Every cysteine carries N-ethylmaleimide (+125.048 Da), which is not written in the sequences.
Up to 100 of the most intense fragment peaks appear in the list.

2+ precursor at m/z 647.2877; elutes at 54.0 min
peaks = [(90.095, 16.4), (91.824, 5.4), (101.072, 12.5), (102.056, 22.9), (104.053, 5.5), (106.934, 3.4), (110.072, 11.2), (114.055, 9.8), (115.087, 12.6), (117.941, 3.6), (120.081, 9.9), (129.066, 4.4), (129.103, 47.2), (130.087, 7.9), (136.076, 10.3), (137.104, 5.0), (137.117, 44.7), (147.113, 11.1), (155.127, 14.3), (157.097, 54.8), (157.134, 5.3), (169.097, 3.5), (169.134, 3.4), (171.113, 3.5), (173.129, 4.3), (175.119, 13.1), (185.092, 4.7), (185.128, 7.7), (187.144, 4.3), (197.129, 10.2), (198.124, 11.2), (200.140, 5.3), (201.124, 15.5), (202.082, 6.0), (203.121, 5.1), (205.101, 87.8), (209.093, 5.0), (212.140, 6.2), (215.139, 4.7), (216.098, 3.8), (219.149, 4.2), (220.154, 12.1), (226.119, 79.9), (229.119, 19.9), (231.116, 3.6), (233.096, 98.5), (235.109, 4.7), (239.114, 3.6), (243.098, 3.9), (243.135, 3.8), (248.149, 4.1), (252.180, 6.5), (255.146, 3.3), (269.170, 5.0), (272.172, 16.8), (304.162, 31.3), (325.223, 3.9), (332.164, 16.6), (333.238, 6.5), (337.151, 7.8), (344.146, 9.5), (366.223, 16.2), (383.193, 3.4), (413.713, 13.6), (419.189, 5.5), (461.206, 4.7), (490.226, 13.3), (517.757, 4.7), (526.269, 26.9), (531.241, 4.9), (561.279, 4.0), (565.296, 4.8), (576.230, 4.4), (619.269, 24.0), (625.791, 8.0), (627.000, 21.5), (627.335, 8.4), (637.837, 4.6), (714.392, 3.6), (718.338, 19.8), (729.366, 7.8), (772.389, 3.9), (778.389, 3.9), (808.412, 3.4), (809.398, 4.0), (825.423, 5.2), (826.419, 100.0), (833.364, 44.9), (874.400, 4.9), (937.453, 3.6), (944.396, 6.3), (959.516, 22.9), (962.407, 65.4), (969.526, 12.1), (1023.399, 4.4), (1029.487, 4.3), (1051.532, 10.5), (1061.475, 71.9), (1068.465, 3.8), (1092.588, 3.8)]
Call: TMVEDVEADER
Estimated confidence: very high, 99%
Modified residues: none
Calculated monoisotopic mass: 1292.5554 Da
Intensity explained: 38%
Backbone bonds with an ion: 9 of 10
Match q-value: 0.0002
Source protein: DNA primase large subunit (Prim2, Q9VPH2)
Location: 247-257
Measured neutral mass: 1292.561 Da
Residues whose order the peaks leave open: T1-M2
Assigned peaks:
| m/z | ion |
|---|---|
| 102.056 | immonium E |
| 104.053 | immonium M |
| 175.119 | y1 |
| 205.101 | a2 |
| 233.096 | b2 |
| 304.162 | y2 |
| 332.164 | b3 |
| 344.146 | internal VED |
| 419.189 | y3 |
| 461.206 | b4 |
| 490.226 | y4 |
| 531.241 | y9 2+ |
| 576.230 | b5 |
| 619.269 | y5 |
| 718.338 | y6 |
| 833.364 | y7 |
| 944.396 | y8-H2O |
| 962.407 | y8 |
| 1061.475 | y9 |

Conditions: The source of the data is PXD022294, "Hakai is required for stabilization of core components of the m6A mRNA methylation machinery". The analysed material came from Drosophila melanogaster. The sample: strain: S2R+; material: cells; silac mix: Hakai knockdown (heavy) vs lacZ control knockdown (light), forward. Digestion enzyme: trypsin. The instrument in this experiment was Q Exactive Plus; ions were fragmented by HCD.